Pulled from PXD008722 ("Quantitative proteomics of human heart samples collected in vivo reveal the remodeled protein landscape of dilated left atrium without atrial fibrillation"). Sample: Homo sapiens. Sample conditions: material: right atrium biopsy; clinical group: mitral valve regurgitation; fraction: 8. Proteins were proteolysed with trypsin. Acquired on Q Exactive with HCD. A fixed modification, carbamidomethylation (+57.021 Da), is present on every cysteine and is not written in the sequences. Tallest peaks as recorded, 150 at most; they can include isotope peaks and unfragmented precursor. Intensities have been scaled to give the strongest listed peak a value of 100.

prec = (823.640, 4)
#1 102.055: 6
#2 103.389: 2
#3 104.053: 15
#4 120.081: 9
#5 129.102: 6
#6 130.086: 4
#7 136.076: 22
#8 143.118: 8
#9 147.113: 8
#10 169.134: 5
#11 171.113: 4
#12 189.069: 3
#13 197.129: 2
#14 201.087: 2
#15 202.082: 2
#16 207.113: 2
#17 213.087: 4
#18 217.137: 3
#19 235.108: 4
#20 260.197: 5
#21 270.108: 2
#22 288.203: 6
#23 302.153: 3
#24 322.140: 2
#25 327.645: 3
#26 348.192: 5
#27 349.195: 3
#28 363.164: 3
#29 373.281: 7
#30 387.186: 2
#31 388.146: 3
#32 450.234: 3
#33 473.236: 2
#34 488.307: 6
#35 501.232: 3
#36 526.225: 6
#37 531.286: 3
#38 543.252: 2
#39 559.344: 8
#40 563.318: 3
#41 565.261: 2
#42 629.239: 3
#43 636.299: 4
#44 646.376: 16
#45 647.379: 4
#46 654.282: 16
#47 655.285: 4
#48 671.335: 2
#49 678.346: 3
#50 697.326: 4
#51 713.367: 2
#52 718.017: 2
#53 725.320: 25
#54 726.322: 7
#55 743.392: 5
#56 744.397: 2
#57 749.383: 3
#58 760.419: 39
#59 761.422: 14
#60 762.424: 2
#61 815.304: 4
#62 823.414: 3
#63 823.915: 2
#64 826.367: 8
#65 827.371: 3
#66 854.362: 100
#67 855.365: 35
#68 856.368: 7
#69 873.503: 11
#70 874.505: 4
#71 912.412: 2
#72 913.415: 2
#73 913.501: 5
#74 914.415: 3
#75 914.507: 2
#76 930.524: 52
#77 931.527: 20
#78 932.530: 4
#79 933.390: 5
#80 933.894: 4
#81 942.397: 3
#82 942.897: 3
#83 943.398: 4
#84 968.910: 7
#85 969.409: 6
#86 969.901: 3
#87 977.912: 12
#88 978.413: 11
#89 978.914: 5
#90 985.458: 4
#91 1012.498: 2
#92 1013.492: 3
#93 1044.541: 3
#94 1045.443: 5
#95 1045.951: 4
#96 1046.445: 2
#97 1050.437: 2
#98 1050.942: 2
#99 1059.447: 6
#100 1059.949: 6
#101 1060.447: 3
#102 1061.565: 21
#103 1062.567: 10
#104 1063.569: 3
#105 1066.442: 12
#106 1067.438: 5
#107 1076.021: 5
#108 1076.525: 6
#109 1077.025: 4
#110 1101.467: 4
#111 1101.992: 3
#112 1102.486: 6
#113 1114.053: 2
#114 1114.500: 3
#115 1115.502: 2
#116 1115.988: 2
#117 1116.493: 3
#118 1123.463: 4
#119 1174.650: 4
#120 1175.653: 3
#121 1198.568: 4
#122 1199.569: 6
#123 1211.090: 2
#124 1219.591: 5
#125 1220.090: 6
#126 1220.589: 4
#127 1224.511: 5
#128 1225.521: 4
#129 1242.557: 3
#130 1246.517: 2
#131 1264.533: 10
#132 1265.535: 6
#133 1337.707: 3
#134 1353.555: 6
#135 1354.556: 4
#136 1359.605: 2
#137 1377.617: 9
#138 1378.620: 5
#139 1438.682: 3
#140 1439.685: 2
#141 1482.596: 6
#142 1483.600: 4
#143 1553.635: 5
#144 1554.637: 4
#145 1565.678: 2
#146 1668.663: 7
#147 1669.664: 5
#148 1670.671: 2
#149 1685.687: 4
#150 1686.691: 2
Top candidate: [Gln->pyro-Glu]-QREEQAEPDGTEEADKSAYLMGLNSADLLK
Confidence in the match: 99%
PTMs: cyclisation to pyroglutamate on the N-terminus | Formula: C138H219N37O54S | Matched intensity: 79% | Backbone bonds with an ion: 24 of 29 | From protein: Myosin-7 (MYH7, P12883) | Order not fixed by the main ion series: Q1-E4, P8-D9, K16-S17
Fragment annotation:
imm. E 102.055
imm. M 104.053
y1-H2O+ 129.102
y1-NH3+ 130.086
imm. Y 136.076
internal GL-CO 143.118
y1+ 147.113
internal GL 171.113
internal MG 189.069
internal AE 201.087
internal NS 202.082
internal AY-CO 207.113
internal PD 213.087
internal AY 235.108
y2+ 260.197
internal PDG 270.108
internal LMG 302.153
internal SAY 322.140
b5++ 327.645
internal AYL 348.192
internal AYL M+1 349.195
b6++ 363.164
y3+ 373.281
internal SADL 387.186
internal NSAD 388.146
internal KSAY 450.234
y4+ 488.307
b4+ 526.225
y10++ 531.286
internal REEQ 543.252
y5+ 559.344
internal PDGTEE 629.239
y6+ 646.376
y6+ M+1 647.379
b5+ 654.282
b5+ M+1 655.285
a6+ 697.326
b6+ 725.320
b6+ M+1 726.322
y7-NH3+ 743.392
y7-NH3+ M+1 744.397
y7+ 760.419
y7+ M+1 761.422
y7+ M+2 762.424
a7+ 826.367
a7+ M+1 827.371
b7+ 854.362
b7+ M+1 855.365
b7+ M+2 856.368
y8+ 873.503
y8+ M+1 874.505
y9-NH3+ 913.501
y9-NH3+ M+1 914.507
y9+ 930.524
y9+ M+1 931.527
y9+ M+2 932.530
b17++ 942.397
b17++ M+1 942.897
b17++ M+2 943.398
b18-H2O++ 968.910
b18-H2O++ M+1 969.409
b18++ 977.912
b18++ M+1 978.413
b18++ M+2 978.914
y10-NH3+ 1044.541
b19-H2O++ 1050.437
b19-H2O++ M+1 1050.942
b19++ 1059.447
b19++ M+1 1059.949
b19++ M+2 1060.447
y10+ 1061.565
y10+ M+1 1062.567
y10+ M+2 1063.569
b9+ 1066.442
b9+ M+1 1067.438
b20++ 1115.988
b20++ M+1 1116.493
b10+ 1123.463
y11+ 1174.650
y11+ M+1 1175.653
y23++ 1219.591
y23++ M+1 1220.090
y23++ M+2 1220.589
b11+ 1224.511
b11+ M+1 1225.521
y12+ 1337.707
b12+ 1353.555
b12+ M+1 1354.556
b13+ 1482.596
b13+ M+1 1483.600
b14+ 1553.635
b14+ M+1 1554.637
b15+ 1668.663
b15+ M+1 1669.664
b15+ M+2 1670.671